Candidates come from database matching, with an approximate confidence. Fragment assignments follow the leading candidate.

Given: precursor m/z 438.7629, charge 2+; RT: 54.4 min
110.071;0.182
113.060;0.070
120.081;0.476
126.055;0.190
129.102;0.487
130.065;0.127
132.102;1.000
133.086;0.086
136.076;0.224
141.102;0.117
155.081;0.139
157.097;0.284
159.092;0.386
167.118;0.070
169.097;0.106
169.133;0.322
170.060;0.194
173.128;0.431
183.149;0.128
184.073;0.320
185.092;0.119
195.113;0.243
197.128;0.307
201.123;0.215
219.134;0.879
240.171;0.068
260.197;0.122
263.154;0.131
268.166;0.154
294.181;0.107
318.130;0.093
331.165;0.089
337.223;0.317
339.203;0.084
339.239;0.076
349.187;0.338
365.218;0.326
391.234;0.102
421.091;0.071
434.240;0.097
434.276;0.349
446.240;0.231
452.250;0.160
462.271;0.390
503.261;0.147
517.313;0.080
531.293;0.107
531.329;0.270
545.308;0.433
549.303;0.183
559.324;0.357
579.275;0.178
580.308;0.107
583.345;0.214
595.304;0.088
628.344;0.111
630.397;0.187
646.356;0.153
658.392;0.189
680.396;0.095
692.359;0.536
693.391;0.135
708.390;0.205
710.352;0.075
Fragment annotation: y1 = 132.102, a2 = 169.133, b2 = 197.128, y2-H2O = 201.123, y2 = 219.134, PGI internal = 268.166, b3 = 294.181, PPPG internal = 349.187, PPGI internal = 365.218, b4 = 391.234, PPPPG internal = 446.240, PPGIS internal = 452.250, PPPGI internal = 462.271, a6 = 517.313, b6 = 545.308, PPPGIS internal = 549.303, PPPPGI internal = 559.324, y6 = 583.345, a7 = 630.397, b7 = 658.392, y7 = 680.396
Call: VPPPPGISL
Match probability: 99%
Modifications: none; Elemental formula: C42H69N9O11; Calculated monoisotopic mass: 875.5117 Da; From protein: Protein diaphanous homolog 2 (DIAPH2, O60879); Organism: Homo sapiens; Measured neutral mass: 875.511 Da

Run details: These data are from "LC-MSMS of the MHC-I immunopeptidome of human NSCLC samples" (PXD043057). Sample: Homo sapiens. No protease step here; the peptides were measured undigested. Measured on orbitrap.